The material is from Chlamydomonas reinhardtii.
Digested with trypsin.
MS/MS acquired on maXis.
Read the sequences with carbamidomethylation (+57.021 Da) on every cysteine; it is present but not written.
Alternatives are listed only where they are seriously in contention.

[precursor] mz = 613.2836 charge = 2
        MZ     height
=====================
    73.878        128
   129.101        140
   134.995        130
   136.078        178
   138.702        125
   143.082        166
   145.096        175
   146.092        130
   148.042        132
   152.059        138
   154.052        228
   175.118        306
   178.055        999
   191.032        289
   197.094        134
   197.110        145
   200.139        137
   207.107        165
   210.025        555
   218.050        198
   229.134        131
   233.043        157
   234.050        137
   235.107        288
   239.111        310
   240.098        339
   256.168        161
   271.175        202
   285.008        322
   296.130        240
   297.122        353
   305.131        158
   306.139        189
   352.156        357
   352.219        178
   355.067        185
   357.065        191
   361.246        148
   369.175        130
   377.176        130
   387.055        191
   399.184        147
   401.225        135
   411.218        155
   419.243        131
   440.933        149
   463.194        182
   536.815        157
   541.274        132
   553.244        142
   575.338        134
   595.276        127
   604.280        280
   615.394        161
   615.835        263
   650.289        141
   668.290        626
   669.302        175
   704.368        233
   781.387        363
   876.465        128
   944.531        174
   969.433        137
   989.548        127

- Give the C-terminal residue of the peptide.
  Arginine, written R.

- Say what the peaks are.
  175.118 y1, 377.176 y3, 306.139 y5++, 668.290 y6, 781.387 y7, 969.433 y9, 650.289 y6-H2O, 239.111 b2-H2O, 240.098 b2-NH3, 296.130 b3-H2O, 297.122 b3-NH3, 229.134 a2, 604.280 prec-H2O++

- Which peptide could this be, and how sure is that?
  QQGMLGSFSDR
ID confidence: near certain

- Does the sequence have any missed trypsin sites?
  There are none.

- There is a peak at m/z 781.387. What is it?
  The ion y7 gives the peak at m/z 781.387; it corresponds to the last 7 residues (LGSFSDR), charge 1+.

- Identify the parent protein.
  Tektin (CHLREDRAFT_24358, A8J8F6), residues 159 to 169.